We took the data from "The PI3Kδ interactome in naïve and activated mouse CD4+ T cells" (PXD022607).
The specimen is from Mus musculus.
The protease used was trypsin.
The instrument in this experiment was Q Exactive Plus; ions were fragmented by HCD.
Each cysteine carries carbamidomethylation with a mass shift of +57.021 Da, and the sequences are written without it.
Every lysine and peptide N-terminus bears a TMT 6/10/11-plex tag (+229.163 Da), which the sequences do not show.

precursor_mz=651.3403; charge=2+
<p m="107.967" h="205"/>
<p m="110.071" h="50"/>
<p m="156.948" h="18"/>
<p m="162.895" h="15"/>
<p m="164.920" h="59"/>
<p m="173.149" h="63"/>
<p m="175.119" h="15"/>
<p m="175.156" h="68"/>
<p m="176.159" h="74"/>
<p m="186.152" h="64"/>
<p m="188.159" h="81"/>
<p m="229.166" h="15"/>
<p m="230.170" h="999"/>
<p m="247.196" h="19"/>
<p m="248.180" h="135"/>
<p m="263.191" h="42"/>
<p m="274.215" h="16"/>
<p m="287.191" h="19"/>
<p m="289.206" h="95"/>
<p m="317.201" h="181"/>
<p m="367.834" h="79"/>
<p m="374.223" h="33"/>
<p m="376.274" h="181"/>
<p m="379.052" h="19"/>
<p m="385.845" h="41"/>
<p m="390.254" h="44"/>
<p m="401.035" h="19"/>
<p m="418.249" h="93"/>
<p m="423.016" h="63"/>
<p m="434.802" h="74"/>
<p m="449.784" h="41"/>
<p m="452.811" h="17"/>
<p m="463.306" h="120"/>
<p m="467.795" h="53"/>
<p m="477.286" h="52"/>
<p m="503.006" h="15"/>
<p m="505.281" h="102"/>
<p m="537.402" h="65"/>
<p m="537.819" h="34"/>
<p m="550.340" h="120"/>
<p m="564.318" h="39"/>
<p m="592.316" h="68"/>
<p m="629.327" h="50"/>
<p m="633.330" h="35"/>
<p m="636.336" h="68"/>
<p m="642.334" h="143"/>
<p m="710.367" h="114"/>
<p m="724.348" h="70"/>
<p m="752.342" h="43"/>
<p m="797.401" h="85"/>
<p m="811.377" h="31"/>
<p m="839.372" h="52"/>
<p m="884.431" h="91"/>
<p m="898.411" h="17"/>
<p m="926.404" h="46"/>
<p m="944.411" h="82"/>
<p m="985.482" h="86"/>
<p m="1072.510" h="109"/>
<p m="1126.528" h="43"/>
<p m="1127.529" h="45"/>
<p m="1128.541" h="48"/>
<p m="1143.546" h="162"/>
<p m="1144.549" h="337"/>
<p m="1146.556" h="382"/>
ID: STSSCSSK - 99%
Modifications: only the fixed ones | Precursor mass error: -2.9 ppm | Intensity explained: 50% | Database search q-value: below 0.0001 | Residues whose order the peaks leave open: none
What each peak is: {"intact tag": 230.170, "a1": 289.206, "b1": 317.201, "y1": 376.274, "a2": 390.254, "b2": 418.249, "y2": 463.306, "a3": 477.286, "b3": 505.281, "y3": 550.340, "a4": 564.318, "b4": 592.316, "parent-H2O++": 642.334, "y4": 710.367, "a5": 724.348, "b5": 752.342, "y5": 797.401, "a6": 811.377, "b6": 839.372, "y6": 884.431, "a7": 898.411, "b7": 926.404, "y7": 985.482}